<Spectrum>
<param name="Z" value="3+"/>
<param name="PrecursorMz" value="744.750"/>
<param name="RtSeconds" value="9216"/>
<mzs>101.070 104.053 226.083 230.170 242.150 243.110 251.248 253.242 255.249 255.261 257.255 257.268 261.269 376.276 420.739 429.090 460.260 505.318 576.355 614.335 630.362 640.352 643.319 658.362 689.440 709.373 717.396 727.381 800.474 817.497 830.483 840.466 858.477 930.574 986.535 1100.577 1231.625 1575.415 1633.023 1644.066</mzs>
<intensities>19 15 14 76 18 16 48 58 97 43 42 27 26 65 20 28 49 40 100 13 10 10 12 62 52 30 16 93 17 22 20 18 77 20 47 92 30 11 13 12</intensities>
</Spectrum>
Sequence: [TMT6plex]-TEPTSLQNMALQLAEK[TMT6plex]
Confidence: 99%
Modifications: a TMT 6/10/11-plex tag on the N-terminus and a TMT 6/10/11-plex tag on K16; Chemical formula: C91[13C]8H168N22[15N]2O31S; Monoisotopic mass: 2231.2237 Da; Bonds covered: 12 of 15; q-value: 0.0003; Species: Cyprinodon variegatus; Measured neutral mass: 2231.228 Da; Residues the ladder does not order: T1-E2, P3-T4, S5-L6
Fragment ions:
576.355 → y3+
727.381 → b5-H2O+
1100.577 → b8+
858.477 → b6+
230.170 → cleaved tag
376.276 → y1+
658.362 → b4+
689.440 → y4+
460.260 → b2+
986.535 → b7+
505.318 → y2+
1231.625 → b9+
817.497 → y5+
830.483 → a6+
930.574 → y6+
101.070 → immonium Q
840.466 → b6-H2O+
242.150 → LQ internal
800.474 → y5-NH3+
243.110 → QN internal
104.053 → immonium M
630.362 → a4+
640.352 → b4-H2O+

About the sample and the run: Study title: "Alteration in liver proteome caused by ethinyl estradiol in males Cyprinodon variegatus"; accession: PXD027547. Sample source (organism): Cyprinodon variegatus. Recorded for this sample: run type: fraction series; material: liver; sex: male; TMT mix: 5 ethinyl estradiol 100 ng/L pools and 5 solvent control (DMSO) pools; time: 7 days exposure. Proteins were cut into peptides with trypsin. For these measurements the instrument was LTQ Orbitrap Elite.